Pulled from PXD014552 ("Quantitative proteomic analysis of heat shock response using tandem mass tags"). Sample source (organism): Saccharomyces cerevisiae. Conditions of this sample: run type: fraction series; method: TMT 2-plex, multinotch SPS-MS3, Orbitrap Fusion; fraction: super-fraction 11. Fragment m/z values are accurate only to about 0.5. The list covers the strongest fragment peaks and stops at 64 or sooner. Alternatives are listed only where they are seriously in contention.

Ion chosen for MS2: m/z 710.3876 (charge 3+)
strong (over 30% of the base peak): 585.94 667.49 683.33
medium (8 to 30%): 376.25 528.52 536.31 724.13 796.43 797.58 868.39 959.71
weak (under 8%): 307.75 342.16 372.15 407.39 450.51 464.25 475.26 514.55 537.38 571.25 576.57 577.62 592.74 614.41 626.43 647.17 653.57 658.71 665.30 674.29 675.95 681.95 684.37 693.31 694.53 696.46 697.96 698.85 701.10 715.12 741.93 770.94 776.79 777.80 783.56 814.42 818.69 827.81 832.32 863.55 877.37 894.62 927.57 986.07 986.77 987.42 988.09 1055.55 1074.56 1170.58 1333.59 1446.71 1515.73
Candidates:
1. (+229.16)-RLDEALQDYIFC(+57.02)K(+229.16)	almost certain, 99%
PTMs: a TMT 6/10/11-plex tag on the N-terminus, carbamidomethylation on C12 and a TMT 6/10/11-plex tag on K13
Formula: C90[13C]8H155N21[15N]2O27S
Share of listed intensity explained: 78%
Bond coverage: 10 of 12
Organism: Saccharomyces cerevisiae
Measured neutral mass: 2128.141 Da
Order not fixed by the main ion series: R1-D3
Fragment ions:
307.75 → b3++
342.16 → y3++
372.15 → b4++
376.25 → y1+
464.25 → b6++
528.52 → b7++
536.31 → y2+
537.38 → y2+ isotope
585.94 → b8++
614.41 → b3+
667.49 → b9++
683.33 → y3+
684.37 → y3+ isotope
724.13 → b10++
796.43 → y4+
797.58 → b11++
814.42 → b5+
863.55 → y12-H2O++
868.39 → b12-H2O++
877.37 → b12++
927.57 → b6+
1055.55 → b7+
1074.56 → y6+
1170.58 → b8+
1333.59 → b9+
1446.71 → b10+
1515.73 → y10+